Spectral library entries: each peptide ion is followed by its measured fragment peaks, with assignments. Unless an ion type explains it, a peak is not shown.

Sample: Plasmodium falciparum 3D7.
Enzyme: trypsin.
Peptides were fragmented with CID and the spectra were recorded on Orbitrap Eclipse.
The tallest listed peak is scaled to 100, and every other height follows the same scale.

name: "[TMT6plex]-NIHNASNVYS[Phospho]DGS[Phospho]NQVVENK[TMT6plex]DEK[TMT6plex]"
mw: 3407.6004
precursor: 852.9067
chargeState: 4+
m_z: [354.703, 390.222, 433.738, 457.298, 481.754, 490.760, 505.319, 531.782, 540.294, 546.327, 594.357, 610.849, 621.826, 656.336, 660.383, 709.917, 713.850, 762.839, 773.947, 779.436, 830.968, 865.477, 893.990, 942.978, 946.912, 951.503, 980.512, 996.438, 1000.492, 1035.002, 1045.435, 1079.581, 1083.991, 1116.534, 1165.525, 1223.091, 1266.607]
rel: [18, 22, 10, 11, 22, 44, 17, 9, 100, 17, 20, 30, 28, 16, 50, 36, 21, 20, 15, 12, 19, 11, 38, 29, 9, 14, 12, 11, 16, 49, 11, 23, 23, 80, 24, 8, 11]
assignment: ["b(4)^2", "b(5)^2", "b(6)^2", "b(2)", "b(7)-H2O^2", "b(7)^2", "y(2)", "b(8)-NH3^2", "b(8)^2", "y(5)^2", "b(3)", "y(6)^2", "b(9)^2", "b(10)-H3PO4^2", "y(7)^2", "y(8)^2", "b(11)-H3PO4^2", "b(11)^2", "y(9)^2", "b(5)", "y(10)^2", "y(11)-H3PO4^2", "y(12)-H3PO4^2", "y(12)^2", "b(15)-H3PO4^2", "y(13)-H3PO4^2", "b(7)", "b(16)-H3PO4^2", "y(13)^2", "y(14)-H3PO4^2", "b(16)^2", "b(8)", "y(14)^2", "y(15)-H3PO4^2", "y(15)^2", "y(17)-H3PO4^2", "y(18)-H3PO4^2"]
Estimated confidence: confident

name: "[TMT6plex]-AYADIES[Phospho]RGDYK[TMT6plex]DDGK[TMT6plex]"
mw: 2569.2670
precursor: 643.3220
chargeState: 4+
m_z: [230.170, 376.276, 433.298, 504.612, 535.307, 548.325, 560.279, 560.612, 592.340, 645.320, 645.822, 650.335, 663.351, 674.996, 675.327, 678.364, 678.866, 694.309, 694.811, 713.333, 763.417, 892.461, 961.487]
rel: [6, 6, 28, 6, 2, 13, 3, 3, 28, 8, 10, 100, 2, 4, 6, 5, 5, 4, 5, 7, 2, 7, 3]
assignment: ["cleaved tag", "y(1)", "y(2)", "y(9)^3", "b(3)", "y(3)", "y(10)^3", "y(10)^3 M+1", "y(6)^2", "b(10)-H3PO4^2", "b(10)-H3PO4^2 M+1", "b(4)", "y(4)", "b(13)^3", "b(13)^3 M+1", "y(8)^2", "y(8)^2 M+1", "b(10)^2", "b(10)^2 M+1", "b(14)^3", "b(5)", "b(6)", "b(7)-H3PO4"]
Estimated confidence: confident

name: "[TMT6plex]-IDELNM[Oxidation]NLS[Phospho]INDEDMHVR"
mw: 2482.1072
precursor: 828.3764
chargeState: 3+
m_z: [274.188, 411.246, 458.281, 508.217, 542.287, 564.759, 587.324, 599.270, 599.771, 655.812, 657.314, 700.408, 768.351, 786.355, 807.045, 814.451, 901.383, 961.486, 997.412, 998.404, 1015.425, 1075.528, 1128.508, 1188.612, 1197.531, 1257.635, 1295.509, 1310.612, 1370.713]
rel: [12, 26, 22, 15, 37, 11, 23, 15, 16, 20, 32, 32, 10, 38, 13, 41, 36, 25, 10, 11, 100, 28, 13, 19, 32, 20, 18, 13, 11]
assignment: ["y(2)", "y(3)", "b(2)", "y(8)^2", "y(4)", "y(9)^2", "b(3)", "y(10)-H3PO4^2", "y(10)-H3PO4^2 M+1", "y(11)-H3PO4^2", "y(5)", "b(4)", "y(6)-H2O", "y(6)", "prec-CH4SO^3", "b(5)", "y(7)", "b(6)", "y(8)-H2O", "y(8)-NH3", "y(8)", "b(7)", "y(9)", "b(8)", "y(10)-H3PO4", "b(9)-H3PO4", "y(10)", "y(11)-H3PO4", "b(10)-H3PO4"]
Estimated confidence: confident

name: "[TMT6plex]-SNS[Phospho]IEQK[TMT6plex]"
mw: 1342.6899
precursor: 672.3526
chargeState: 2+
m_z: [230.170, 317.202, 376.276, 431.245, 487.308, 500.266, 504.334, 613.351, 663.350, 742.393, 746.461, 815.482, 840.369, 870.451, 929.525, 968.429]
rel: [29, 14, 35, 34, 7, 48, 54, 25, 100, 42, 49, 51, 16, 21, 26, 12]
assignment: ["cleaved tag", "b(1)", "y(1)", "b(2)", "y(2)-NH3", "b(3)-H3PO4", "y(2)", "b(4)-H3PO4", "prec-H2O^2", "b(5)-H3PO4", "y(4)", "y(5)-H3PO4", "b(5)", "b(6)-H3PO4", "y(6)-H3PO4", "b(6)"]
Estimated confidence: confident